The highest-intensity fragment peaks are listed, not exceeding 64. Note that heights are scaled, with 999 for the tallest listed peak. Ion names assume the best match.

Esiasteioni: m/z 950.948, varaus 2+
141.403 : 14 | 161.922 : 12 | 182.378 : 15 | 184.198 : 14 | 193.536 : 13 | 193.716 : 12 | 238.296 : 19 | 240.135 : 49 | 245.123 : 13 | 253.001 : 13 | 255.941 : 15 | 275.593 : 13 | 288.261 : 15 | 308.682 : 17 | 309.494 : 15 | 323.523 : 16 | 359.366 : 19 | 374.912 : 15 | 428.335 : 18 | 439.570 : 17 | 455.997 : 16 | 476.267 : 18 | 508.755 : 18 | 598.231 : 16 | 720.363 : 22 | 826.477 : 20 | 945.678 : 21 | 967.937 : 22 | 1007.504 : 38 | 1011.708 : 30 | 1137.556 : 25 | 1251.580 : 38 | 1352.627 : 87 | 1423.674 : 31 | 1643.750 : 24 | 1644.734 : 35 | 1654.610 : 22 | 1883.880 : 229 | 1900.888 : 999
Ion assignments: [(720.36, "y7"), (1007.50, "y10"), (1251.58, "y12"), (1352.63, "y13"), (1423.67, "y14"), (1643.75, "y16"), (245.12, "y2-NH3"), (240.14, "b2-H2O"), (1900.89, "prec")]
Match: EKGYATDESTVSSVQGSR
Confidence: probable
Could also be: none found
Modifications: none | Formula: C77H125N23O33 | Calculated mass: 1899.8810 Da | Intensity explained: 64% | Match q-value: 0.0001 | Organism: Mus musculus | Measured neutral mass: 1899.881 Da | Residues whose order the peaks leave open: E1-K2, G3-Y4, D7-E8, S9-V11, S12-R18

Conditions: Sample from Mus musculus. Sample conditions: material: RNA pull-down eluate from differentiated neuronal cell lysate; extract: desthiobiotinylated RNA affinity purification. Proteolytic enzyme: trypsin. Mass spectrometer used: Q Exactive HF. Note that fragments of known charge are reported as if singly charged.